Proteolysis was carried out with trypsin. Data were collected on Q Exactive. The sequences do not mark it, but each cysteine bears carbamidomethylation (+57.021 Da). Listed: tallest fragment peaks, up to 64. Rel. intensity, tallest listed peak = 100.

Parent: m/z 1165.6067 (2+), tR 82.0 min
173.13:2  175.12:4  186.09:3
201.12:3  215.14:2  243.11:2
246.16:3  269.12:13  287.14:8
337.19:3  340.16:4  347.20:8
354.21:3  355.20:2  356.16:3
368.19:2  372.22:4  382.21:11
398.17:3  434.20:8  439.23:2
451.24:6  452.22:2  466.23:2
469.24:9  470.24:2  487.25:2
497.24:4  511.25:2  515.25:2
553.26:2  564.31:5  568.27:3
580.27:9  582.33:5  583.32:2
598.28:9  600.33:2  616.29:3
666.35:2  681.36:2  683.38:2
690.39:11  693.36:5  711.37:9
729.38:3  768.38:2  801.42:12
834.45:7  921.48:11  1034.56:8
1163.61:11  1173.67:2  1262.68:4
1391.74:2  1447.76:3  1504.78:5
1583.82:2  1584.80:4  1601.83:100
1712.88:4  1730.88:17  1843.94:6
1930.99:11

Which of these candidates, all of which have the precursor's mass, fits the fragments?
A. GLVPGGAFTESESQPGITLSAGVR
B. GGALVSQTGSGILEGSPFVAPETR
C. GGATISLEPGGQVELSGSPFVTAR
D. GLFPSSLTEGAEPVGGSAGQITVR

Choice C (GGATISLEPGGQVELSGSPFVTAR). Matched b and y ions per candidate: 1 for A, 2 for B, 21 for C and 1 for D.

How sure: very high
Annotation:
y1: 175.12
y2: 246.16
y3: 347.20
y6: 690.39
y8: 834.45
y9: 921.48
y10: 1034.56
y11: 1163.61
y12: 1262.68
y14: 1447.76
y15: 1504.78
y16: 1601.83
y16 2+: 801.42
y17: 1730.88
y18: 1843.94
y19: 1930.99
b3: 186.09
b4: 287.14
b6: 487.25
b7: 600.33
b8: 729.38
y16-H2O: 1583.82
y16-NH3: 1584.80
y17-H2O: 1712.88
b4-H2O: 269.12
b5-H2O: 382.21
b6-H2O: 469.24
b7-H2O: 582.33
b8-H2O: 711.37
int IS-CO: 173.13
int IS: 201.12
int TI: 215.14
int GGQ: 243.11
int PGGQ: 340.16
int PGGQV: 439.23
int PGGQVE: 568.27